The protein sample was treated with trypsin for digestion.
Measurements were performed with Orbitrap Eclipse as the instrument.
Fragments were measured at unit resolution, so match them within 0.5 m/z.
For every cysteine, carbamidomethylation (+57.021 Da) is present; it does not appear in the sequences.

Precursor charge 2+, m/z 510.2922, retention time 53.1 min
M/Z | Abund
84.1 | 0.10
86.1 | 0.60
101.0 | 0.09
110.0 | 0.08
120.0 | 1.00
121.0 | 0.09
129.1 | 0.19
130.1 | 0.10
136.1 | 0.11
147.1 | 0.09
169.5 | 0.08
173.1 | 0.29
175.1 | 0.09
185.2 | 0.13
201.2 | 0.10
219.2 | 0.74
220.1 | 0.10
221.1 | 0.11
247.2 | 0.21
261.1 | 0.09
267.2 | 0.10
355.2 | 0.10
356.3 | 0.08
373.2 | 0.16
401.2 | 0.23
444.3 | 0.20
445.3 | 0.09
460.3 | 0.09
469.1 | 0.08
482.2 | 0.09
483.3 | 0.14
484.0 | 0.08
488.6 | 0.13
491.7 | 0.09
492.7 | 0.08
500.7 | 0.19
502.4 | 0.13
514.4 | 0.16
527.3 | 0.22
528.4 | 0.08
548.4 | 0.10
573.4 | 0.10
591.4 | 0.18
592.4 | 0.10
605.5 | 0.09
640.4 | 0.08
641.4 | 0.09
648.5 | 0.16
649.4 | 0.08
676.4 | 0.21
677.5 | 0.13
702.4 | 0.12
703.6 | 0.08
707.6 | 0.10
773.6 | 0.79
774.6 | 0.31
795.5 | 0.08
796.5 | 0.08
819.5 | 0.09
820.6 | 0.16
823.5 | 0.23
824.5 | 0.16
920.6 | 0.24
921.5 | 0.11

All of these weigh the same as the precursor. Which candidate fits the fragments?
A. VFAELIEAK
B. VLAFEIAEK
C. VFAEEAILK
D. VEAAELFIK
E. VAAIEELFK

The answer is VFAEEAILK, option C. b and y ions with a match: 7 for A, 3 for B, 9 for C, 6 for D and 5 for E.

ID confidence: very strong, 99%
Fragment ions:
147.1	y1 +K
373.2	y3 +IL
444.3	y4 +A
573.4	y5 +E
702.4	y6 +E
773.6	y7 +A
920.6	y8 +F
247.2	b2 +VF
129.1	y1-H2O
219.2	a2
86.1	imm L/I
120.0	imm F
774.6	y7 13C
921.5	y8 13C